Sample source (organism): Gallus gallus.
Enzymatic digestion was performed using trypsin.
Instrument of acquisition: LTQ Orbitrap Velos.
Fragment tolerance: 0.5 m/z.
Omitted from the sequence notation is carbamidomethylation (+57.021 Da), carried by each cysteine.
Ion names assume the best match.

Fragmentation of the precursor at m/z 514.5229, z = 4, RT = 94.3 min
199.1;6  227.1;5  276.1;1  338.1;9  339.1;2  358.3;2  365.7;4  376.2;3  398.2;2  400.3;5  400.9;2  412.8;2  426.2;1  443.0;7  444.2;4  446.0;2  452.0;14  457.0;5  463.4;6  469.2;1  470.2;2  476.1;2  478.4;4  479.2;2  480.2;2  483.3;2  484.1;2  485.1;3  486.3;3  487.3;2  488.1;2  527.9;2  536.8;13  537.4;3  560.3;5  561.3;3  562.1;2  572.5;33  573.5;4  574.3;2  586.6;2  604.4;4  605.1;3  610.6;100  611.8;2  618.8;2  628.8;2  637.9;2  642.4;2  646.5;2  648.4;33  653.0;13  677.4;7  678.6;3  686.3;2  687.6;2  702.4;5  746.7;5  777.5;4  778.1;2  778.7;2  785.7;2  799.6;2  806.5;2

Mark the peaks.
| m/z | ion |
|---|---|
| 338.1 | y2 |
| 536.8 | y8++ |
| 572.5 | y9++ |
| 628.8 | y10++ |
| 452.0 | y11+++ |
| 777.5 | y13++ |
| 610.6 | y15+++ |
| 648.4 | y16+++ |
| 702.4 | b6 |

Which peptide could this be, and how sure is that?
ILFKAEPLAFTFSHDYR
Confidence: 99%